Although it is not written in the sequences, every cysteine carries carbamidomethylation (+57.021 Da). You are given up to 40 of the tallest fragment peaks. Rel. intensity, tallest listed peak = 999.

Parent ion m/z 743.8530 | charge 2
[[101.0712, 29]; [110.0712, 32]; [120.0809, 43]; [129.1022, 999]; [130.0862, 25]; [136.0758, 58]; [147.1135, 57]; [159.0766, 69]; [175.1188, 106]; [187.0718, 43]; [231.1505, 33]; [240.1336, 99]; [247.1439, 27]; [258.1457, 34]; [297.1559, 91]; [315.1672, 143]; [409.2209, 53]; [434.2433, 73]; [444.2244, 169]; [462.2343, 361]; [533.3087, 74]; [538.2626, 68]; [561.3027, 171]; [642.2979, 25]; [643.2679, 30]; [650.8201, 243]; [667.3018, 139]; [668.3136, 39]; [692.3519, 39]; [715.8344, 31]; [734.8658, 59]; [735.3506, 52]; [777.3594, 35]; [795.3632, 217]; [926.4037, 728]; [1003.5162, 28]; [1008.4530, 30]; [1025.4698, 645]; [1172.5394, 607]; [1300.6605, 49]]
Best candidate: GEKFVMQEEFSR (confidence 0.99)
Molecular formula: C65H99N17O21S
Error: -0.5 ppm
Explained intensity: 74%
Cleavages seen: 9 of 11
Species: Homo sapiens
Precursor neutral mass: 1485.691 Da
Labelled peaks: immonium Q (101.0712), immonium F (120.0809), a2 (159.0766), y1 (175.1188), b2 (187.0718), internal EK-H2O (240.1336), internal FV (247.1439), internal EK (258.1457), b3-H2O (297.1559), b3 (315.1672), y3 (409.2209), a4 (434.2433), b4-H2O (444.2244), b4 (462.2343), a5 (533.3087), y4 (538.2626), b5 (561.3027), y10 2+ (650.8201), y5 (667.3018), b6 (692.3519), y6-H2O (777.3594), y6 (795.3632), y7 (926.4037), y8-NH3 (1008.4530), y8 (1025.4698), y9 (1172.5394)

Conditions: Organism: Homo sapiens. Proteins were cut into peptides with trypsin. The technique used to fragment the peptides was HCD.